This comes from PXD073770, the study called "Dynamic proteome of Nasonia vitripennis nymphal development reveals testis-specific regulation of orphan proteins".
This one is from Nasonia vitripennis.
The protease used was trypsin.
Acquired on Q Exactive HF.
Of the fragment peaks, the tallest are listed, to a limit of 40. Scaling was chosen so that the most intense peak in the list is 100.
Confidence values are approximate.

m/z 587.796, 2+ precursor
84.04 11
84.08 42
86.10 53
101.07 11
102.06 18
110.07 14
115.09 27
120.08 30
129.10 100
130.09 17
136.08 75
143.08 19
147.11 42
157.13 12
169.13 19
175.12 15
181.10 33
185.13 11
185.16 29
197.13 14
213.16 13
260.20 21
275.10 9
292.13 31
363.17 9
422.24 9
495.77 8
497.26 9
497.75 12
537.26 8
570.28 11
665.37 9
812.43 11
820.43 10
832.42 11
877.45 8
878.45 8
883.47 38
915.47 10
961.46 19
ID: YQAFKDFQK (very strong)
PTMs: none; Calculated monoisotopic mass: 1173.5819 Da; From protein: RNA helicase (A0A7M7Q6G7); Location: 328-336; Taxon: Nasonia vitripennis
Fragment ions: 84.04: Imm-Q-NH3, 84.08: Imm-K-NH3, 101.07: Imm-Q, 120.08: Imm-F, 129.10: y1-H2O, 130.09: y1-NH3, 136.08: Imm-Y, 147.11: y1, 275.10: b2-NH3, 292.13: b2, 363.17: b3, 422.24: y3, 497.26: y8-H2O++, 497.75: y8-NH3++, 537.26: y4, 665.37: y5, 812.43: y6, 883.47: y7